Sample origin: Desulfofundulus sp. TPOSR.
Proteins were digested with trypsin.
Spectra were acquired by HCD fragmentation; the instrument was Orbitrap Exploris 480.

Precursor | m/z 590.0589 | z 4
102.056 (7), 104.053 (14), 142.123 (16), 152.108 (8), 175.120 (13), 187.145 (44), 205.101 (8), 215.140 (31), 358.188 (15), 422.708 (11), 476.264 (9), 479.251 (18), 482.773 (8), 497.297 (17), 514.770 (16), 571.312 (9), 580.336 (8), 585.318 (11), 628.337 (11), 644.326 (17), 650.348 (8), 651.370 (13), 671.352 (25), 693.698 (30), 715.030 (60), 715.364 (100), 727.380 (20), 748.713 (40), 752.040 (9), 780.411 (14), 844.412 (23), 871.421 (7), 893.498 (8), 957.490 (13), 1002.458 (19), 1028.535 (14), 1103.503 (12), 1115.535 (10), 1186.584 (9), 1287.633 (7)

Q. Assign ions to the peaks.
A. 175.120: y1, 152.108: y2++, 497.297: y4, 628.337: y5, 715.364: y6, 358.188: y6++, 844.412: y7, 422.708: y7++, 957.490: y8, 479.251: y8++, 1028.535: y9, 514.770: y9++, 571.312: y10++, 585.318: y15+++, 671.352: y17+++, 715.030: y18+++, 748.713: y19+++, 215.140: b2, 187.145: a2, 102.056: imm(E), 104.053: imm(M)

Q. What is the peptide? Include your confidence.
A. LTMEEIRDEVIALESMGHKR - 0.99

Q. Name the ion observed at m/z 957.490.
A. m/z: 957.490 | Ion: y8 | Description: the last 8 residues (LESMGHKR), charge 1+

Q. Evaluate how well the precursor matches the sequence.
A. Theoretical m/z = 590.0543, thus error = +7.9 ppm.

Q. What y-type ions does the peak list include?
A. y1, y2, y4, y5, y6, y7, y8, y9, y10, y15, y17, y18 and y19.